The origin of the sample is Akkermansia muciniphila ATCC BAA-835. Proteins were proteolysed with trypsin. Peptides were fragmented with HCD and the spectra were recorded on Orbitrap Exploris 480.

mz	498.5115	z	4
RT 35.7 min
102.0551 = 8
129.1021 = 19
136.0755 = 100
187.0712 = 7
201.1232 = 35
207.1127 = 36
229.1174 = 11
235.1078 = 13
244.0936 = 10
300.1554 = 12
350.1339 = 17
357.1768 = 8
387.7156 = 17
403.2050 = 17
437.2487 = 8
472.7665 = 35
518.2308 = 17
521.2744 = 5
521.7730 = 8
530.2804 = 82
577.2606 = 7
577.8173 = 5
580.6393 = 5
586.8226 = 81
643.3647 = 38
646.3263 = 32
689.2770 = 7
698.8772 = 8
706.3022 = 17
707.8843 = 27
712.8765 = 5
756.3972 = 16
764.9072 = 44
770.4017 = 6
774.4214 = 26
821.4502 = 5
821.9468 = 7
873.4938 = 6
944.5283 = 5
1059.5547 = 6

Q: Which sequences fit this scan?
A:
  YADLNELLDAVKKDNGGR: 99%

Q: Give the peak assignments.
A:
403.2050  y4
518.2308  y5
646.3263  y6
774.4214  y7
387.7156  y7^2+
873.4938  y8
437.2487  y8^2+
944.5283  y9
472.7665  y9^2+
1059.5547  y10
530.2804  y10^2+
586.8226  y11^2+
643.3647  y12^2+
707.8843  y13^2+
764.9072  y14^2+
821.4502  y15^2+
235.1078  b2
350.1339  b3
577.2606  b5
706.3022  b6
521.2744  y10-H2O^2+
577.8173  y11-H2O^2+
698.8772  y13-H2O^2+
689.2770  b6-NH3
207.1127  a2
187.0712  internal AD
201.1232  internal DL-CO
229.1174  internal DL
244.0936  internal NE
300.1554  internal ADL
357.1768  internal LNE
102.0551  Imm-E
136.0755  Imm-Y
821.9468  y15^2+ 13C

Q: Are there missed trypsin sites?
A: The chain stayed uncut after K12 and K13, which makes 2.

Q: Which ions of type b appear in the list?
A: b2, b3, b5 and b6.